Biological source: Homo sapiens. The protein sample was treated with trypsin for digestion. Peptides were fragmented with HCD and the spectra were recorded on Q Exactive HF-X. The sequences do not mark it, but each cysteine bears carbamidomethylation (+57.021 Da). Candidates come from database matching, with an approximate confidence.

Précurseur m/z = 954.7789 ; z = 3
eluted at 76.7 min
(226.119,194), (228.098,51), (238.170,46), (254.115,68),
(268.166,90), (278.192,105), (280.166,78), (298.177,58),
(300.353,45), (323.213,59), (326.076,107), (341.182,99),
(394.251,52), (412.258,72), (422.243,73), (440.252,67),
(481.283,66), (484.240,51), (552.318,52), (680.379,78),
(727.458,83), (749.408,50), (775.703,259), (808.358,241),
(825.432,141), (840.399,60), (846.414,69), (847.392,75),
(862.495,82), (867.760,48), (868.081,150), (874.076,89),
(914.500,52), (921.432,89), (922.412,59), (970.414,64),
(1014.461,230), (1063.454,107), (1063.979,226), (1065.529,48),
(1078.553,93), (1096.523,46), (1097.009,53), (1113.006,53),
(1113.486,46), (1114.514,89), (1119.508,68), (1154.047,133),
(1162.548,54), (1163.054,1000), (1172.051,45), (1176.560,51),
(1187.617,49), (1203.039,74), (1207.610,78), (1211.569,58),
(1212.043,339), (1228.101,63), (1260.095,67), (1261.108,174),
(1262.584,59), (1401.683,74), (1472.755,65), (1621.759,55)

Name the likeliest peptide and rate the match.
ATAPVPTVGEGYGYGHESELS[+79.9663]QASAAAR[+6.0201] (confident)

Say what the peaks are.
226.119 -> b(3)-H2O, 268.166 -> int(APV), 280.166 -> int(VPT-H2O), 298.177 -> int(VPT), 323.213 -> y(3), 341.182 -> b(4), 394.251 -> y(4), 412.258 -> a(5), 422.243 -> b(5)-H2O, 440.252 -> b(5), 481.283 -> y(5), 484.240 -> int(PTVGE), 552.318 -> y(6), 680.379 -> y(7), 749.408 -> y(8)-H3PO4, 847.392 -> y(8), 862.495 -> y(9)-H3PO4, 921.432 -> y(18)-H3PO4 2+, 970.414 -> y(18) 2+, 1014.461 -> y(20)-H3PO4 2+, 1063.454 -> y(20) 2+, 1063.979 -> y(21)-H3PO4 2+, 1078.553 -> y(11)-H3PO4, 1114.514 -> y(22)-H3PO4 2+, 1163.054 -> y(23)-H3PO4 2+, 1203.039 -> y(23)-H2O 2+, 1207.610 -> y(12)-H3PO4, 1212.043 -> y(23) 2+, 1261.108 -> y(25)-H3PO4 2+, 1401.683 -> y(14)-H3PO4, 1621.759 -> y(16)-H3PO4